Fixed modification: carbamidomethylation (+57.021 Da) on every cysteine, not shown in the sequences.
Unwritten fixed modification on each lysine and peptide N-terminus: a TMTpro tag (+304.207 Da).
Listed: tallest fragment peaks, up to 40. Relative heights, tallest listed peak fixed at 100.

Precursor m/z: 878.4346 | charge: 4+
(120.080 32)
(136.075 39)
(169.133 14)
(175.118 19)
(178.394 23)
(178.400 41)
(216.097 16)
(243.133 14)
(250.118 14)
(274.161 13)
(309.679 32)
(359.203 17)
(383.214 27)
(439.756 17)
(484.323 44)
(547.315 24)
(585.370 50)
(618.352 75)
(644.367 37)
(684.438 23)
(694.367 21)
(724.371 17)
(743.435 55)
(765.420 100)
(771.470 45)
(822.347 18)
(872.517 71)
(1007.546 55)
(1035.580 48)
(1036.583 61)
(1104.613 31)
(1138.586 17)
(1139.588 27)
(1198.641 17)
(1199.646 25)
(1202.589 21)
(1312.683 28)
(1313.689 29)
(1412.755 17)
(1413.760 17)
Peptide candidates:
* NQAFIEMNTEEAANTMVNYYTSVTPVLR 99%
Theoretical neutral mass: 3509.7131 Da | Precursor mass error: -1.1 ppm | Cleavages seen: 14 of 27 | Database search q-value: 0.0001 | Species: Homo sapiens | Residues whose order the peaks leave open: N1-Q2, I5-E6, N8-V17, P25-L27
Ions assigned: 765.420 = b4, 618.352 = b3, 872.517 = y8, 1036.583 = y9 iso1, 1007.546 = b6, 585.370 = y5, 1035.580 = y9, 771.470 = y7, 484.323 = y4, 136.075 = Y immonium, 120.080 = F immonium, 1313.689 = y11 iso1, 1312.683 = y11, 1199.646 = y10 iso1, 547.315 = b2, 684.438 = y6, 175.118 = y1, 1198.641 = y10, 1138.586 = b7, 216.097 = internal NT, 243.133 = internal IE

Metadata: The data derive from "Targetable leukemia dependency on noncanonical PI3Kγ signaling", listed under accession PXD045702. The sample derives from Homo sapiens. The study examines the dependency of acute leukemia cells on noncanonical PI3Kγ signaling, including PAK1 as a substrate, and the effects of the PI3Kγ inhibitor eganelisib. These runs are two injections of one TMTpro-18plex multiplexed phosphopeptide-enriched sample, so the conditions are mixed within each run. The sample: extract: phosphopeptide enrichment (Fe-NTA). Enzymatic digestion was performed using trypsin. Precursors were fragmented using HCD; instrument: Orbitrap Fusion Lumos.